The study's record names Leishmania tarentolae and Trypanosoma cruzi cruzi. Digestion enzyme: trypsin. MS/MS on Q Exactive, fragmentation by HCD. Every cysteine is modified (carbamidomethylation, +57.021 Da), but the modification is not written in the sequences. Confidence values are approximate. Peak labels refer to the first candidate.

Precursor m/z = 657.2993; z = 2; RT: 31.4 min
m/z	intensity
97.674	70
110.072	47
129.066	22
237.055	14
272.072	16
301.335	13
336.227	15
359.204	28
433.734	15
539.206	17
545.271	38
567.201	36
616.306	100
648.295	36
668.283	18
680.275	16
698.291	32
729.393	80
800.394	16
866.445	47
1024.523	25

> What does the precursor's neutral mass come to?
1312.584 Da, from (m/z − 1.00728) × 2.

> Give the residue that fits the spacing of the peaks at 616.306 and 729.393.
Here the gap is 113.087, a match for leucine or isoleucine (L/I) with its residue mass of 113.084.

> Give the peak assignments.
359.204 → y3
545.271 → y5
616.306 → y6
729.393 → y7
866.445 → y8
433.734 → y8^2
1024.523 → y10
698.291 → b6
272.072 → b2-H2O
567.201 → b5-H2O
680.275 → b6-H2O
648.295 → parent-H2O^2
129.066 → internal AG
110.072 → immonium H

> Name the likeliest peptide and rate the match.
ECGTHLAGESPR
Match confidence: almost certain, 99%

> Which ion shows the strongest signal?
m/z 616.306 = y6; the last 6 residues (AGESPR), charge 1+.

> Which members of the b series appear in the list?
b6.

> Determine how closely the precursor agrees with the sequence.
A theoretical m/z of 657.2988 puts the error at +0.8 ppm.

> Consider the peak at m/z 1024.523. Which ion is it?
Ion y10 is the peak at m/z 1024.523: the last 10 residues (GTHLAGESPR), charge 1+.